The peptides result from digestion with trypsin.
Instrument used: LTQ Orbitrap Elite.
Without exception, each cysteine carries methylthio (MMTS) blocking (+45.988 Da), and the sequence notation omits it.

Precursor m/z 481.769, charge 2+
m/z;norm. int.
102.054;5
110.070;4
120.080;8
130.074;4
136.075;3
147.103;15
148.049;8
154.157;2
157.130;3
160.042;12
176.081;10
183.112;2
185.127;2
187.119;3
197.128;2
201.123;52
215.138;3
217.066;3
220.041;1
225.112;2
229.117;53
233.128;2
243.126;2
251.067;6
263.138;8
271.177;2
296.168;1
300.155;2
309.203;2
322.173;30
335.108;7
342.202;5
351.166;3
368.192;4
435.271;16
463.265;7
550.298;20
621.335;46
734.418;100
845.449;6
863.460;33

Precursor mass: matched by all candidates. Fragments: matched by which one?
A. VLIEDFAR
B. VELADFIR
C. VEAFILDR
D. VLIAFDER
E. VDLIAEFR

B
The matched b and y ions number 1 for A, 7 for B, 4 for C, 1 for D and 1 for E.

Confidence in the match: 99%
Explained peaks:
mz,ion
734.418,y(6)
229.117,b(2)
201.123,a(2)
621.335,y(5)
863.460,y(7)
550.298,y(4)
435.271,y(3)
120.080,immonium F
845.449,y(7)-H2O
342.202,b(3)
102.054,immonium E
185.127,LA internal
300.155,LAD internal
271.177,y(2)-NH3